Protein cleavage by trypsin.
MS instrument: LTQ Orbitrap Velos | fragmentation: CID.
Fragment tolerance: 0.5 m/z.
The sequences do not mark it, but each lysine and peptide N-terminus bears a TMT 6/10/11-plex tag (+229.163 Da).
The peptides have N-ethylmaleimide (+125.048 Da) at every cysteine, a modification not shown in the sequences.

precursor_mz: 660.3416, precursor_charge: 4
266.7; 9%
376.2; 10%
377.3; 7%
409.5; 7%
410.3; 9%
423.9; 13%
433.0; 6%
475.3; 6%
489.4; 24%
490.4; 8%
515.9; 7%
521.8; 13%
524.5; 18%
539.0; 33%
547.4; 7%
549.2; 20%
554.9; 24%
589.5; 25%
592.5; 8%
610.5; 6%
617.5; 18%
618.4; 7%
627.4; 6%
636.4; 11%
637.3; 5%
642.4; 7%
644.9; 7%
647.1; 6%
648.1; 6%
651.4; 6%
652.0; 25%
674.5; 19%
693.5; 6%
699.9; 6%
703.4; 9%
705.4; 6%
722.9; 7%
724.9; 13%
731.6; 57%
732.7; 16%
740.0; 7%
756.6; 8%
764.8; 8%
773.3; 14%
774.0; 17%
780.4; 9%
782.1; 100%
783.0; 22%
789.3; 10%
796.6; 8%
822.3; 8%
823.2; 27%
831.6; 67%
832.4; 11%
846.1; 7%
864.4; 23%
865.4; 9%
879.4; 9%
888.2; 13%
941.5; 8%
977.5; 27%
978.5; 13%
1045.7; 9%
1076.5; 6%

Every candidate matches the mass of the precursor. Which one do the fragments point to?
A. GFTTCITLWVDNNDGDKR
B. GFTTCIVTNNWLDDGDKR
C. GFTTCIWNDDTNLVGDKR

B - GFTTCIVTNNWLDDGDKR. The counts of b and y ions that match are 12 for A, 17 for B and 10 for C.

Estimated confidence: very strong
Annotation:
y2(2+): 266.7
y5(2+): 410.3
y11(3+): 521.8
y7(2+): 524.5
b7(2+): 539.0
y12(3+): 554.9
y13(3+): 592.5
y8(2+): 617.5
b4: 636.4
y9(2+): 674.5
b10(2+): 703.4
y10(2+): 731.6
y11(2+): 782.1
b11(2+): 796.6
y12(2+): 831.6
b5: 864.4
b5 iso1: 865.4
y13(2+): 888.2
b6: 977.5
b6 iso1: 978.5
b7: 1076.5